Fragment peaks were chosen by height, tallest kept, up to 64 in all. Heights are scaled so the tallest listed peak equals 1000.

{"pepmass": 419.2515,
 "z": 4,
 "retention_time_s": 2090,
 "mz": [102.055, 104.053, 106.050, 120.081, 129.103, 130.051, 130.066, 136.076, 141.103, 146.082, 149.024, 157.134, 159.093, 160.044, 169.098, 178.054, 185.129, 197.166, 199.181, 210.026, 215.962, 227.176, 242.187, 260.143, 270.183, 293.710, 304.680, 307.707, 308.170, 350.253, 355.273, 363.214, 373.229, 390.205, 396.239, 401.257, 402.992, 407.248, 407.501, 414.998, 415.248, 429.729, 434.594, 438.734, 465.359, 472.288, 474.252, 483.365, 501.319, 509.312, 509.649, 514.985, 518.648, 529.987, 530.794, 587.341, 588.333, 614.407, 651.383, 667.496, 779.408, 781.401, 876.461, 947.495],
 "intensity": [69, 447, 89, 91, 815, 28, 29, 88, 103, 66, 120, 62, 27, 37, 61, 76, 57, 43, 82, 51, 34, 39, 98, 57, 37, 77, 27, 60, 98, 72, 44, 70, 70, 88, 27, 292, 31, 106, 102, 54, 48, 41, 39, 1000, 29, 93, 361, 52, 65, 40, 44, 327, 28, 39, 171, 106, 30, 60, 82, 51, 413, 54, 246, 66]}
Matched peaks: {"y1": 106.050, "y6": 779.408, "y6^2": 390.205, "y7": 876.461, "y7^2": 438.734, "y8": 947.495, "y8^2": 474.252, "y9^2": 530.794, "y10^2": 587.341, "y11^2": 651.383, "y11^3": 434.594, "y12^3": 472.288, "y13^3": 514.985, "b2": 260.143, "b3": 373.229, "b4": 501.319, "b5": 614.407, "b5^2": 307.707, "y7-H2O^2": 429.729, "precursor-NH3^4": 414.998, "internal-AP-CO": 141.103, "internal-IA-CO": 157.134, "internal-AP": 169.098, "internal-IA": 185.129, "internal-II-CO": 199.181, "internal-II": 227.176, "internal-KI": 242.187, "internal-IKI": 355.273, "internal-KIKI": 483.365, "imm. E": 102.055, "imm. M": 104.053, "imm. Y": 136.076, "precursor-NH3^4+i": 415.248}
Assignment: MKIKIIAPPERKYS
Assignment confidence: 0.99
PTMs: none | Mass error: +4.2 ppm | Matched intensity: 64% | Cleavages seen: 9 of 13 | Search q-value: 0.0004 | Residues the ladder does not order: P9-Y13

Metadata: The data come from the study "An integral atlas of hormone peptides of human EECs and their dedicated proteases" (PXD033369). Sample origin: Homo sapiens. Sample conditions: genotype: wild type. A protease was not used on the sample before the peptides were measured. The data come from Orbitrap Exploris 480.